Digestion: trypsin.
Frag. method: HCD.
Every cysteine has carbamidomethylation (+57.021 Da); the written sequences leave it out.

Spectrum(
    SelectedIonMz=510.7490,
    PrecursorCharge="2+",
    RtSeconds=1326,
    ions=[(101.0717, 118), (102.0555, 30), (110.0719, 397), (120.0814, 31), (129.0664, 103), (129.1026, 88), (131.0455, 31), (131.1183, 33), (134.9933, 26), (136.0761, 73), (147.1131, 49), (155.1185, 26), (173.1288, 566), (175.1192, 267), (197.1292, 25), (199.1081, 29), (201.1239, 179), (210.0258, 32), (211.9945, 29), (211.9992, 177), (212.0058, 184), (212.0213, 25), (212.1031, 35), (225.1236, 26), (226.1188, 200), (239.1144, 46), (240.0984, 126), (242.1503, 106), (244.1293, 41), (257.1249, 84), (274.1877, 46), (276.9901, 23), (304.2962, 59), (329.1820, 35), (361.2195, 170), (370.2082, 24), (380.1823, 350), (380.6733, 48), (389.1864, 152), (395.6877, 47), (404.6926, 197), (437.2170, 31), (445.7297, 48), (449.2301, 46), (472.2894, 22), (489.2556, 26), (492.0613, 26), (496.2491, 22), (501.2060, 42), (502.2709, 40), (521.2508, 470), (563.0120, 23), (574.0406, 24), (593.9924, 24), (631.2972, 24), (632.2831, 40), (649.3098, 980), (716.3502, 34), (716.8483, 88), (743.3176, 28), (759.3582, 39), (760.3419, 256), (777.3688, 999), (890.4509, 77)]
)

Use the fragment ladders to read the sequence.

Precursor neutral mass is 1019.483 Da (m/z 510.7490, charge state 2+).

y ladder from the C-terminus, baseline water + proton = 19.018:
y1 175.1192: +156.1014 = R
y2 274.1877: +99.0685 = V
y3 361.2195: +87.0318 = S
y4 521.2508: +160.0313 = C(+57.02)
y5 649.3098: +128.0590 = Q
y6 777.3688: +128.0590 = Q
y7 890.4509: +113.0821 = L/I
Whole peptide (MH+) minus the last y ion: 130.04 = S with the terminal +43.01

From a start of one proton (1.007), the b ions read from the N-terminal end:
b1 131.0455: +130.0382 = S with the terminal +43.01
b2 244.1293: +113.0838 = L/I

The spectrum is assigned to (+43.01)-SIQQCSVR, calculated mass 1019.482 Da. Note that the steps do not separate L from I.

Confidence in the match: very strong
What each peak is: Imm-Q 101.0717; b(1) 131.0455; y(1) 175.1192; b(2)-18 226.1188; IQ internal 242.1503; b(2) 244.1293; QQ internal 257.1249; y(2) 274.1877; y(3) 361.2195; IQQ internal 370.2082; y(6)-18^2 380.1823; y(6)-17^2 380.6733; y(6)^2 389.1864; y(7)-17^2 437.2170; y(7)^2 445.7297; y(4) 521.2508; y(5)-18 631.2972; y(5)-17 632.2831; y(5) 649.3098; y(6)-18 759.3582; y(6)-17 760.3419; y(6) 777.3688; y(7) 890.4509